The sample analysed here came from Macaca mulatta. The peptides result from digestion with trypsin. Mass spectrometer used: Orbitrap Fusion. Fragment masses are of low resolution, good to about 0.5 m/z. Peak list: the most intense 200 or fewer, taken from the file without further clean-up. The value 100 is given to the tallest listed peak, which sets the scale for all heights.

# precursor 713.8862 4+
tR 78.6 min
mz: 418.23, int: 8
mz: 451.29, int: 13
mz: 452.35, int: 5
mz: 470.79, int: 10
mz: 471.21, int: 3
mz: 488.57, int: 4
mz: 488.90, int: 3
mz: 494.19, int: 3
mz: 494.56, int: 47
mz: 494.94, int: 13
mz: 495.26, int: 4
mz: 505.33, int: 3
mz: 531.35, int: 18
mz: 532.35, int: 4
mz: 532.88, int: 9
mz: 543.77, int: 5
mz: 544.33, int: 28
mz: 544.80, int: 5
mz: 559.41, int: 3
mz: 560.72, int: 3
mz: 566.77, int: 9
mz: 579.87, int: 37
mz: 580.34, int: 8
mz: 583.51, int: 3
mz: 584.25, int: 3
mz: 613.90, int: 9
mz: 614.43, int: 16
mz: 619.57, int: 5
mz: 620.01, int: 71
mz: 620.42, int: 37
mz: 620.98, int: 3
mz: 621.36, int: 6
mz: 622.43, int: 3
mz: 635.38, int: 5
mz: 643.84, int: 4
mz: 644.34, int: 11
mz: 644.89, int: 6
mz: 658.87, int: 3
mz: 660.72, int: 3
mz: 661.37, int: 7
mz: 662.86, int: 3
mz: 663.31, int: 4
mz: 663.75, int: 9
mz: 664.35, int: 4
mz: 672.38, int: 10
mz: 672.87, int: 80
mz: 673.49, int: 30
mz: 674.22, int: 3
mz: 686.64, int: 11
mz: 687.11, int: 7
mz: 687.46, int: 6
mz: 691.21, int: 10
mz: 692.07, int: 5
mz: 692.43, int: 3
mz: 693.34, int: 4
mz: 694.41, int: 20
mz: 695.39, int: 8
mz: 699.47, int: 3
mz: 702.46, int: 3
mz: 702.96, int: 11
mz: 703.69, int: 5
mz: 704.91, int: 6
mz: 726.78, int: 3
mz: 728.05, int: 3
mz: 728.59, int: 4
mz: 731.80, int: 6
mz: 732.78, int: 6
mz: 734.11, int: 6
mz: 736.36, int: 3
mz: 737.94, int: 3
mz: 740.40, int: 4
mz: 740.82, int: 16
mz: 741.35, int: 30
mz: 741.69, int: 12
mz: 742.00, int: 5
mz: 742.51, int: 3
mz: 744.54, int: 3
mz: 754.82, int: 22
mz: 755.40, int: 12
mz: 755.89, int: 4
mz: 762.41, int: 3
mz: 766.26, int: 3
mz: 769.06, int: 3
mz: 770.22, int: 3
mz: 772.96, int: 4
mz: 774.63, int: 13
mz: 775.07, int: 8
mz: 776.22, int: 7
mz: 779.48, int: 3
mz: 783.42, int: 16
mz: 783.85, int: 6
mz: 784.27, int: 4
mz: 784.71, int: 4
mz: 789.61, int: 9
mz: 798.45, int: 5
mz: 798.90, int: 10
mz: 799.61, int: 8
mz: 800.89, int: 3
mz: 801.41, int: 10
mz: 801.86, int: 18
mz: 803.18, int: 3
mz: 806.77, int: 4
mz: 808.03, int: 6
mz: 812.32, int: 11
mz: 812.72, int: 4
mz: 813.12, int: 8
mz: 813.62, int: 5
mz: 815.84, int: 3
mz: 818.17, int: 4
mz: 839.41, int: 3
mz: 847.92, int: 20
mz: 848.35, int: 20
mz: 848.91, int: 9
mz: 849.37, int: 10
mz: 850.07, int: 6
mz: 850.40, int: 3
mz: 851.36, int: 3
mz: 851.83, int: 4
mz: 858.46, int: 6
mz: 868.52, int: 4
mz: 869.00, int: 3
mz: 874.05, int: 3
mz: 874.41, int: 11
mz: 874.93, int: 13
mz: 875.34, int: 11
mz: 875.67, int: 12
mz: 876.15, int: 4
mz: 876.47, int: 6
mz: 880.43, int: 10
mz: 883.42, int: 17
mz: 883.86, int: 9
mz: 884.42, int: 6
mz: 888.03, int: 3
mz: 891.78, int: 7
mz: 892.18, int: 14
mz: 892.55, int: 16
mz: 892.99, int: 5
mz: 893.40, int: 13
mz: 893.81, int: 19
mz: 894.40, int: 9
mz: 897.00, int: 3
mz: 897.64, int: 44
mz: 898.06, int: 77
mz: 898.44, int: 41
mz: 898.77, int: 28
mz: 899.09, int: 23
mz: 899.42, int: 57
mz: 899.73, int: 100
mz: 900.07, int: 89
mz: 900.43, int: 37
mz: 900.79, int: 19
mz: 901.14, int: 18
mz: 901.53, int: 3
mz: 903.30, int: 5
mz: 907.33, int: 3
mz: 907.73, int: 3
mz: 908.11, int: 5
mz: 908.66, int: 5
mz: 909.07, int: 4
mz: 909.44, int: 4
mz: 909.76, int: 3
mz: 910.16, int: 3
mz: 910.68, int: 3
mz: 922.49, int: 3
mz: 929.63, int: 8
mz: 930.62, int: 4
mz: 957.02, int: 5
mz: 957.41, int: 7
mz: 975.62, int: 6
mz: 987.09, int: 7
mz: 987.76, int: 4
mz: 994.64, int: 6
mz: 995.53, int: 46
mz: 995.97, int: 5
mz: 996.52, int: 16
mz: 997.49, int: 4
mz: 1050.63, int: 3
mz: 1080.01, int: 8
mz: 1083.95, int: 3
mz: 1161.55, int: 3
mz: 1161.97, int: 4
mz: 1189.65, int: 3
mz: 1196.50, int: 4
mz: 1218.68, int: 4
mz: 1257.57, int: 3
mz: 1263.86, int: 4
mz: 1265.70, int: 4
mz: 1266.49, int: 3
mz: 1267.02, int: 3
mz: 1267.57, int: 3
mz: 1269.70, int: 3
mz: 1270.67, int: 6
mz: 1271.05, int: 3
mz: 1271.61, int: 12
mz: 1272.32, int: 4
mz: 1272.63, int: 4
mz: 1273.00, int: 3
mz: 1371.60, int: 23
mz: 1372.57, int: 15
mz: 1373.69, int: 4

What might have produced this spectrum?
{"[TMTpro]-LIYWDC[Carbamidomethyl]TDHGEAFGK[TMTpro]K[TMTpro]": 0.99}

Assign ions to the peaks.
y1 (451.29), y4(2+) (544.33), y5(2+) (579.87), y7(2+) (672.87), y8(2+) (741.35), y8(3+) (494.56), y9(2+) (798.90), y11(2+) (929.63), y11(3+) (620.01), b1 (418.23), b2 (531.35), b3 (694.41), b4 (880.43), b5 (995.53), b8 (1371.60), b8(2+) (686.64), b9(2+) (754.82), b10(2+) (783.42), b11(2+) (847.92), b12(2+) or y2 (883.42), y1 isotope (452.35), b2 isotope (532.35), b3 isotope (695.39), b8 isotope (1372.57)

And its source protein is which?
Binder of sperm protein homolog 1 (A0A5F8AV76), residues 110 to 125; number of other genes with the same peptide: 1.